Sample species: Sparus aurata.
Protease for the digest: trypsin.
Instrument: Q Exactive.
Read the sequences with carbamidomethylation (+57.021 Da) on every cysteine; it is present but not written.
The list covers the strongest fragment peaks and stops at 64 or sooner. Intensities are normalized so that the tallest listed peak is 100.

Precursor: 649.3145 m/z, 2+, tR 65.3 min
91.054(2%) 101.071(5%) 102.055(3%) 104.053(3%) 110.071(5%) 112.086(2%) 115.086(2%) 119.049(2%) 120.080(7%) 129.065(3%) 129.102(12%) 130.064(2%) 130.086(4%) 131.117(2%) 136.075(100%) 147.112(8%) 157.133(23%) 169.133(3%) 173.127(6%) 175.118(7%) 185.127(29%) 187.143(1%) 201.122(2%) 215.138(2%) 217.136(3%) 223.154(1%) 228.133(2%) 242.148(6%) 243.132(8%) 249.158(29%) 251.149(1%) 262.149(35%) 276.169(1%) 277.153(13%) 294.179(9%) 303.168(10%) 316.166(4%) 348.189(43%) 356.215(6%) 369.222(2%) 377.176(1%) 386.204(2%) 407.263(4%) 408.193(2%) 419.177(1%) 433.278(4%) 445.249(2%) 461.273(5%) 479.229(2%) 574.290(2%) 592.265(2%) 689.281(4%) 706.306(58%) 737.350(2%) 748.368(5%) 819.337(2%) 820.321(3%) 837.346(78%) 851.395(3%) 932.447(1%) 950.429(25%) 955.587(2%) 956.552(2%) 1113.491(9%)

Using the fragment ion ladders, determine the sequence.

At charge 2+, a precursor m/z of 649.3145 gives a neutral mass of 1296.614 Da.

The y ions, taken from the C-terminus, build up from water plus a proton (19.018):
y1 175.118: +156.100 = R
y2 262.149: +87.031 = S
y3 377.176: +115.027 = D
y5 592.265: +215.089 = a gap, perhaps N + T, or Q + S
y(n) 706.306: +114.041 = maybe N, or G + G
y(n) 837.346: +131.040 = M
y(n) 950.429: +113.083 = L/I
y(n) 1113.491: +163.062 = Y
From the last y ion up to MH+: 184.13 = a gap, perhaps A + L/I

The b-ion series, read from the N-terminus, with a start of 1.007 (one proton):
b2 185.127: +184.120 = a gap, perhaps A + L/I
b3 348.189: +163.062 = Y
b4 461.273: +113.084 = L/I

That gives [gap 184.120]YLM[gap 114.041][gap 215.089]DSR; these steps do not settle the rest. L is written for L/I.

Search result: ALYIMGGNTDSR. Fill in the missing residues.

Gap 184.120 -> AL (184.121)
Gap 114.041 -> GG (114.043)
Gap 215.089 -> NT (215.091)
Its calculated mass is 1296.613 Da, and the precursor gives 1296.614.

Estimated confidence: confident
Matched peaks: y(1) (175.12), y(2) (262.15), y(3) (377.18), y(5) (592.27), y(7) (706.31), y(8) (837.35), y(8)++ (419.18), y(9) (950.43), y(10) (1113.49), b(2) (185.13), b(3) (348.19), b(4) (461.27), y(7)-NH3 (689.28), y(8)-H2O (819.34), y(8)-NH3 (820.32), a(2) (157.13), a(4) (433.28), int(LY-CO) (249.16), int(LY) (277.15), int(YIM) (408.19), imm(M) (104.05), imm(R-NH3) (112.09), imm(Y) (136.08)